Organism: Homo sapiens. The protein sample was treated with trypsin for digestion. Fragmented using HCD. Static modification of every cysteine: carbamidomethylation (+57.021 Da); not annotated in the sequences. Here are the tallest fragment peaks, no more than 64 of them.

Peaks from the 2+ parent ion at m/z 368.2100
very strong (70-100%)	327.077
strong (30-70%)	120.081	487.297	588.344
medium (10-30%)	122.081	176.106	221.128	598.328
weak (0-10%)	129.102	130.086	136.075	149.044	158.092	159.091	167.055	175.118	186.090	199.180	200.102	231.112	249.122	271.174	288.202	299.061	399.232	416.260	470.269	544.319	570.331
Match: FTAQIR (95%)
Mods: none
Molecular formula: C33H54N10O9
Calculated mass: 734.4075 Da
Intensity explained: 57%
Precursor neutral mass: 734.405 Da
Identified fragments: 487.297 y4, 120.081 immonium F, 588.344 y5, 221.128 a2, 416.260 y3, 175.118 y1, 249.122 b2, 231.112 b2-H2O, 288.202 y2, 271.174 y2-NH3, 200.102 int. AQ, 470.269 y4-NH3, 399.232 y3-NH3, 158.092 y1-NH3, 570.331 y5-H2O